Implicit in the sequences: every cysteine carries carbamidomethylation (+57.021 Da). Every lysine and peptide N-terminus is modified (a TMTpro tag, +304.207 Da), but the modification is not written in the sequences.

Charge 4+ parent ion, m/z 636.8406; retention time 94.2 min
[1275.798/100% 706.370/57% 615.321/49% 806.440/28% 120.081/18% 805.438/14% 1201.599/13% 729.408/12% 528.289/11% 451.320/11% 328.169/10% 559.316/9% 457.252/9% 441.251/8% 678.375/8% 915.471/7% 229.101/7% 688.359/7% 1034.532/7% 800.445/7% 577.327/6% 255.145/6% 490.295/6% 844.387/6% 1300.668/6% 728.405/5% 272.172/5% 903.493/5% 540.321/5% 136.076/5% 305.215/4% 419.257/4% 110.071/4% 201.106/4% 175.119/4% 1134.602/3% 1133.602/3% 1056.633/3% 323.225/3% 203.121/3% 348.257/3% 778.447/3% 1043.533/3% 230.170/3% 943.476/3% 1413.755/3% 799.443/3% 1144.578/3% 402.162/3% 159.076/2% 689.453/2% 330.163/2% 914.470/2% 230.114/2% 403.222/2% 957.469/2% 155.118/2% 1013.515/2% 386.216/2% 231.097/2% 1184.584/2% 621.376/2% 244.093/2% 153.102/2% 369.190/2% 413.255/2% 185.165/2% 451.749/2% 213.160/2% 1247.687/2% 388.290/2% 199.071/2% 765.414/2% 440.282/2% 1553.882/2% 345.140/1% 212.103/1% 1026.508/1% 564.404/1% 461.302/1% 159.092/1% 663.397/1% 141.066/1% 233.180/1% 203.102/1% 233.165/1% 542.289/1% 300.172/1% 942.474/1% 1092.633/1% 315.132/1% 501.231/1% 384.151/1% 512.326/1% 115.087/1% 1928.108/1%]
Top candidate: NASEVPMVLVGTQDAISAANPR
Estimated probability: 99%
PTMs: only the fixed ones
Formula: C102[13C]7H183N29[15N]2O36S
Calculated monoisotopic mass: 2543.3338 Da
Error: -0.2 ppm
Explained intensity: 42%
Cleavages seen: 14 of 21
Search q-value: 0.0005
Protein match: Arf-GAP with GTPase, ANK repeat and PH domain-containing protein 3 (Agap3, A0A0G2K2D4)
Protein positions: 222-243
Organism: Rattus norvegicus
Fragment annotation: {"y(1)": 175.119, "y(2)": 272.172, "y(3)": 386.216, "y(4)": 457.252, "y(5)": 528.289, "y(6)": 615.321, "y(7)": 728.405, "y(8)": 799.443, "y(9)": 914.470, "b(1)": 419.257, "b(2)": 490.295, "b(3)": 577.327, "b(4)": 706.370, "b(5)": 805.438, "y(2)-NH3": 255.145, "y(3)-NH3": 369.190, "b(3)-H2O": 559.316, "b(4)-H2O": 688.359, "a(4)": 678.375, "int SAA-H2O": 212.103, "int SAA": 230.114, "int QDA": 315.132, "int VPM": 328.169, "int TQD": 345.140, "int GTQD": 402.162, "int PMVL": 441.251, "int PMVLV": 540.321, "whole tag": 305.215}

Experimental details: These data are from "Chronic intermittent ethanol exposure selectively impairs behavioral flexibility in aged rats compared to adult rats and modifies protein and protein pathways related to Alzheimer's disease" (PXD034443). Source organism: Rattus norvegicus. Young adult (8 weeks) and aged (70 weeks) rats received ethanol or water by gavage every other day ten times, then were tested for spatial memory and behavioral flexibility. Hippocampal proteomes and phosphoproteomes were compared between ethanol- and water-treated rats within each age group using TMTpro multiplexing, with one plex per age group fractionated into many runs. The sample: material: hippocampus; time: young adult (8 weeks old at start); tmt mix: ethanol gavage and water gavage rats; fraction: 1. The digest was prepared with trypsin. The mass spectrometer was Q Exactive HF.